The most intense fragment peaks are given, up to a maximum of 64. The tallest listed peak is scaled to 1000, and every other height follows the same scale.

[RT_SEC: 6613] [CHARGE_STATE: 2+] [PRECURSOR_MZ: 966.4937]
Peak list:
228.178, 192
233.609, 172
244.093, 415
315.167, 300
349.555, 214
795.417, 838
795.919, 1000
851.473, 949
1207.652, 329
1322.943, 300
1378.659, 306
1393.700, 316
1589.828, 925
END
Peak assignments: 851.473 -> y7 | 1207.652 -> y10 +DQL | 1393.700 -> y12 +GE | 1589.828 -> y14 +PV | 795.417 -> y14++ | 244.093 -> b3 +GEG | 795.919 -> y14++ isotope
Peptide matches:
1. GEGVPVGEDQLPHIELSR: 0.90
Mods: none; Calculated mass: 1930.9749 Da; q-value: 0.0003; From protein: Tryptophan--tRNA ligase (trpS, O67115); Species: Aquifex aeolicus; Neutral mass: 1930.973 Da

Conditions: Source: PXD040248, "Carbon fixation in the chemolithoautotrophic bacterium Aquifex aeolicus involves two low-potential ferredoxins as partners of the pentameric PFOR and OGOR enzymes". The sample under study is from Aquifex aeolicus. Experimental condition: strain: VF5; material: cells; medium: SME mineral medium with H2/CO2 and thiosulfate; time: late exponential phase; extract: soluble fraction. The peptides come from proteins digested with trypsin. Data were collected with HCD fragmentation on Q Exactive.